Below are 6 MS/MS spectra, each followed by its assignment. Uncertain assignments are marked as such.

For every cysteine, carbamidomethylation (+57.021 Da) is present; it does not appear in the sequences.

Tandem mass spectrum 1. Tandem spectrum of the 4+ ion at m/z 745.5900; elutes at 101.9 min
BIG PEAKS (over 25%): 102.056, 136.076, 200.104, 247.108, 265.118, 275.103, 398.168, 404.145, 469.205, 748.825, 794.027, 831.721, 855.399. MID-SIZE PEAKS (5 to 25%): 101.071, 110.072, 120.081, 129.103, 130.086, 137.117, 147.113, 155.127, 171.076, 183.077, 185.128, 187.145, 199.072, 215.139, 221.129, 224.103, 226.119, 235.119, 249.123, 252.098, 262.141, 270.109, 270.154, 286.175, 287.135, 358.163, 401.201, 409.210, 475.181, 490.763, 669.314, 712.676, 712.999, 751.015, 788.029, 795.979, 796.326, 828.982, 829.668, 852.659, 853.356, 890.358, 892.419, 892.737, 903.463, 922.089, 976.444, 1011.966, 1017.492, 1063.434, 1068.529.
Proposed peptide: ESAQAIEDLAGFKDPAAGHTEESM(+15.99)TDDK (confidence 0.60); else other (confidence 0.40)
Matched peaks: imm(Q) 101.071; a1 102.056; imm(H) 110.072; imm(F) 120.081; y1-H2O 129.103; y1-NH3 130.086; y1 147.113; b2-H2O 199.072; y2 262.141; b3-H2O 270.109; b4-H2O 398.168; b5-H2O 469.205; y20+++ 712.676; y21+++ 751.015; y22+++ 794.027; y23+++ 831.721; y24+++ 855.399; y18++ 976.444; y19++ 1011.966

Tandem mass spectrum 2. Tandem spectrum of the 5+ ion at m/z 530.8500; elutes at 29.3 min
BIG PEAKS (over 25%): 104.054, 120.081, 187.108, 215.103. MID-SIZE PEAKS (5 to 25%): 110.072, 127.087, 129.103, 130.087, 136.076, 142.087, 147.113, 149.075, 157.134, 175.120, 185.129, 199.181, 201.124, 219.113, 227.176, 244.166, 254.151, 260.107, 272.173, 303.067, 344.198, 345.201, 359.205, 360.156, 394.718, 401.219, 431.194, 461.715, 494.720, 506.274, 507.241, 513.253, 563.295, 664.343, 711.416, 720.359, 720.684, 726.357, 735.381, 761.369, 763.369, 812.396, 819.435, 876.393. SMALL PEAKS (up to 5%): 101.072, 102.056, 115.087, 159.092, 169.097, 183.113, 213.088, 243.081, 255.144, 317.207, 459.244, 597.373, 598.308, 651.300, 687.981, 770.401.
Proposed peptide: DVMQGTDEHVVCKVQHPN(+0.98)GNKEK (confidence 0.35); else DVMQGTDEHVVCKVQHPNGN(+0.98)KEK (confidence 0.10); else DVMQGTDEHVVCKVQ(+0.98)HPNGNKEK (confidence 0.10); else other (confidence 0.45)
Too few site-determining ions to place the modification firmly.
Matched peaks (top candidate): imm(Q) 101.072; imm(E) 102.056; imm(M) 104.054; imm(H) 110.072; y1-H2O 129.103; y1-NH3 130.087; y1 147.113; a2 187.108; b2 215.103; y12++ 720.359; y19+++ 726.357; y14++ 819.435

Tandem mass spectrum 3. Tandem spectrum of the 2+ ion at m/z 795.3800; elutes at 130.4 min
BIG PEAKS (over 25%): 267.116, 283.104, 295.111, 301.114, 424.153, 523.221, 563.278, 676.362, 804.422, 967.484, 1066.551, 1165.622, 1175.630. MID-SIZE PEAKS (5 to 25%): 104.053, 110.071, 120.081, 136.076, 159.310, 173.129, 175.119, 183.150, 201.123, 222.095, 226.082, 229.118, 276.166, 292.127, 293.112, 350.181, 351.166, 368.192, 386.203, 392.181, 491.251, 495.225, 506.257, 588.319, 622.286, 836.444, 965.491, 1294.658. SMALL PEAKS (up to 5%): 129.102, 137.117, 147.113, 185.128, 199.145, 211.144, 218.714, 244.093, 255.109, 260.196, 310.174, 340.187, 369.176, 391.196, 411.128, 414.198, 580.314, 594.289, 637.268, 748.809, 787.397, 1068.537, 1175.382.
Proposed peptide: MYEVVYQIGTETR at M+1 (confidence 0.90)
Share of listed intensity explained: 67%; Bond coverage: 10 of 12
Matched peaks: imm(M) 104.053; imm(Y) 136.076; y1 175.119; internal VV 199.145; internal EV-CO 201.123; internal EV 229.118; a2 267.116; y2 276.166; internal YQ 292.127; internal YE 293.112; b2 295.111; internal VYQ 391.196; internal YEV 392.181; b3 424.153; internal YEVV 491.251; a4 495.225; y4 506.257; b4 523.221; y5 563.278; b5 622.286; y6 676.362; y7-NH3 787.397; y7 804.422; y8 967.484; y9 1066.551; y10 1165.622; y11 1294.658

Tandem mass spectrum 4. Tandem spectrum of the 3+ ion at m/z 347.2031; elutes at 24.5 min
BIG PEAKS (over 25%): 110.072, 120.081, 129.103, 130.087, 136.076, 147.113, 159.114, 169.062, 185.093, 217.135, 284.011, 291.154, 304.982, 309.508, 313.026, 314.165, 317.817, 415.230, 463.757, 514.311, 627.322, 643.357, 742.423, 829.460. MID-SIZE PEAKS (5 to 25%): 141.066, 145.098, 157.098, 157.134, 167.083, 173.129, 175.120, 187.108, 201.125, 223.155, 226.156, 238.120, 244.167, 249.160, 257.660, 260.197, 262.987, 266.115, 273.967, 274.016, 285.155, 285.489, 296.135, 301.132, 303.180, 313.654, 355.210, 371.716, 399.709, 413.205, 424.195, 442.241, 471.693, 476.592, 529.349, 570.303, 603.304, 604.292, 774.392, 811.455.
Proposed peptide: LPSVENRPK (confidence 0.99)
Share of listed intensity explained: 40%; Bond coverage: 7 of 8
Matched peaks: y1-H2O 129.103; y1-NH3 130.087; y1 147.113; y2-H2O 226.156; y2 244.167; y4++ 257.660; y8+++ 309.508; y6++ 371.716; internal PSVE 413.205; y7++ 415.230; y8++ 463.757; y4 514.311; y5 643.357; y6 742.423; y7-H2O 811.455; y7 829.460

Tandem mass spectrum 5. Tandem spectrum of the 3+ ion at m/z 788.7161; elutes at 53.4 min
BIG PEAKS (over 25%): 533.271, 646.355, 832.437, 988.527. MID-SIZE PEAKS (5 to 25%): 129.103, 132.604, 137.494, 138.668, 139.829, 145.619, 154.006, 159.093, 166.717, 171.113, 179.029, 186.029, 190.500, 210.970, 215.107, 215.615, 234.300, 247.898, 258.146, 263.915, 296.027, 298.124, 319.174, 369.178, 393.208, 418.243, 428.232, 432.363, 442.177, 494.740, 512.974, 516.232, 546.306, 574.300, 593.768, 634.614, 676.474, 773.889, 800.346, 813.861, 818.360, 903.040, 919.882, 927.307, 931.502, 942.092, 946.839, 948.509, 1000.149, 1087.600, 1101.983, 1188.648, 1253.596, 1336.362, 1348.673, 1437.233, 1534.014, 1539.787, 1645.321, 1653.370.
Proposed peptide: VASEQ(+0.98)SSQPTCTVGVWIDVGSR (confidence 0.90); else VASEQSSQ(+0.98)PTCTVGVWIDVGSR (confidence 0.10)
Too few site-determining ions to place the modification firmly.
Share of listed intensity explained: 57%; Bond coverage: 14 of 21
Matched peaks (top candidate): imm(W) 159.093; b2 171.113; b3 258.146; y3 319.174; b4-H2O 369.178; y4 418.243; b5 516.232; y5 533.271; y6 646.355; y14++ 773.889; b8-H2O 800.346; b8 818.360; y7 832.437; y8 931.502; y9 988.527; y10 1087.600; y11 1188.648; y12 1348.673

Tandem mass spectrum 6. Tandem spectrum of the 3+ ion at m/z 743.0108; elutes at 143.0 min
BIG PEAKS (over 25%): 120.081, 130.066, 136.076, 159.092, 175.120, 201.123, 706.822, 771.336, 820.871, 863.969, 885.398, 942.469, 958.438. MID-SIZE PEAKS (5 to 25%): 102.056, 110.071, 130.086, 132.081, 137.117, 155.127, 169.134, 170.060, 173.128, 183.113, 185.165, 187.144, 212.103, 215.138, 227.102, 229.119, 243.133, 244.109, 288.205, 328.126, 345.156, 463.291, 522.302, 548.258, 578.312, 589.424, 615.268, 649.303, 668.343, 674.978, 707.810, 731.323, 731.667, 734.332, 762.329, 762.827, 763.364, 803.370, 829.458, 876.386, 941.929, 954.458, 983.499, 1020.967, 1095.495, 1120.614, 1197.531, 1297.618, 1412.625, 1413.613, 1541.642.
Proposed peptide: WGTIEVEN(+0.98)TTHCEFAYLR (confidence 0.99)
Share of listed intensity explained: 66%; Bond coverage: 13 of 17
Matched peaks: imm(E) 102.056; imm(H) 110.071; imm(F) 120.081; imm(Y) 136.076; imm(W) 159.092; y1 175.120; internal TI-CO 187.144; internal EV-CO 201.123; internal TI 215.138; internal EV 229.119; internal IE 243.133; b2 244.109; y2 288.205; b3 345.156; y4 522.302; y8++ 548.258; y10++ 649.303; b6-H2O 668.343; y11++ 706.822; y12-H2O++ 762.329; y12-NH3++ 762.827; y12++ 771.336; y13++ 820.871; y14-H2O++ 876.386; y14++ 885.398; y15++ 941.929; y7 958.438; y17++ 1020.967; y8 1095.495; y10 1297.618; y11 1412.625; y12 1541.642

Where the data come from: Sample from Homo sapiens. Proteins were cut into peptides with trypsin. Fragmented using HCD.